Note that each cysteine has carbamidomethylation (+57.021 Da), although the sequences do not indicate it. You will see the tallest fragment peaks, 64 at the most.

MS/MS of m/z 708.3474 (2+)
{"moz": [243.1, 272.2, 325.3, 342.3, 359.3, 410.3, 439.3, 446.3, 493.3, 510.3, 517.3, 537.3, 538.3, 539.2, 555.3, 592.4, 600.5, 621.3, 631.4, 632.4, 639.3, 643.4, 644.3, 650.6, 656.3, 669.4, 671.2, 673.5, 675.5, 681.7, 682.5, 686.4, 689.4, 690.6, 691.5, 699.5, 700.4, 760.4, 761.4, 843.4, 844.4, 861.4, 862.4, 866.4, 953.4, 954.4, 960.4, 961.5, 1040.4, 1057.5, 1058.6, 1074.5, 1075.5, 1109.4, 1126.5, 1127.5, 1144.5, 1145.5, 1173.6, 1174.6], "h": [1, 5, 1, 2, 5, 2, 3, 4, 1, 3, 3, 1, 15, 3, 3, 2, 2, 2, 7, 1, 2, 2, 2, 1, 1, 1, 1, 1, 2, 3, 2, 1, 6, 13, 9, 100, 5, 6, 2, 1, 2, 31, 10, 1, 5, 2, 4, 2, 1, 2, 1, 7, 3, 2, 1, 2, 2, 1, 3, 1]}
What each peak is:
ion	m/z
y2	272.2
y3	359.3
b4-NH3	439.3
y4	446.3
y5	517.3
b5-NH3	538.3
b5-NH3 iso1	539.2
b5	555.3
y6	631.4
y6 iso1	632.4
b6-NH3	639.3
precursor-H2O 2+	699.5
y7	760.4
y7 iso1	761.4
y8	861.4
y8 iso1	862.4
b9-NH3	953.4
b9-NH3 iso1	954.4
y9	960.4
y9 iso1	961.5
y10	1074.5
y10 iso1	1075.5
b11	1144.5
b11 iso1	1145.5
y11	1173.6
y11 iso1	1174.6
What it could be:
1. QNVNVTENASSPR [secure, 99%]
PTMs: none
Molecular formula: C56H94N20O23
Calculated mass: 1414.6801 Da
Precursor mass error: +0.1 ppm
Bonds covered: 10 of 12
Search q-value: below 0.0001
Protein's organism: Magallana gigas
Residues whose order the peaks leave open: Q1-N2, P12-R13

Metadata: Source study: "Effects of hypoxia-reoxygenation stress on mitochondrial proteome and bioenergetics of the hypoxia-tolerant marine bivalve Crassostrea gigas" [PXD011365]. The sample was obtained from Magallana gigas. Sample details: material: gill mitochondria; extract: phosphoprotein-enriched mitochondrial proteins. Proteolysis: trypsin. Fragments were measured at unit resolution, so match them within 0.5 m/z.